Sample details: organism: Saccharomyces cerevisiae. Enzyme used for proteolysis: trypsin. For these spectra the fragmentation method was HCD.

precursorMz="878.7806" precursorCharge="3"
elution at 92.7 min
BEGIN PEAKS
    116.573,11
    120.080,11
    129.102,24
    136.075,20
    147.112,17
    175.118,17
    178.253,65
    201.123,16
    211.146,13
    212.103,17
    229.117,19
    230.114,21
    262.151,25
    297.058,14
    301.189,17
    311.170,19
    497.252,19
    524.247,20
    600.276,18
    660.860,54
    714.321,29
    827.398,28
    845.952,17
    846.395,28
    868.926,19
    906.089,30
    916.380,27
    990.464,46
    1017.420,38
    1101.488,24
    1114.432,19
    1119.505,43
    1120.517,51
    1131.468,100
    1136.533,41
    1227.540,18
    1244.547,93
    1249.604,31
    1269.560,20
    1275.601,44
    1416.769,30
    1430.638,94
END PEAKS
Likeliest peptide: KTGVITSITDETLGVEYLDTEHGR, 0.90
Modifications: none
Chemical formula: C113H184N30O42
Calculated monoisotopic mass: 2633.3184 Da
Error: +0.6 ppm
Matched intensity: 26%
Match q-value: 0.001
Precursor neutral mass: 2633.320 Da
Fragment matches: 1120.517 [y9 isotope], 990.464 [y8], 1275.601 [y11], 1119.505 [y9], 1416.769 [b14], 714.321 [y6], 827.398 [y7], 1101.488 [y9-H2O], 136.075 [Y immonium], 175.118 [y1], 116.573 [y2++]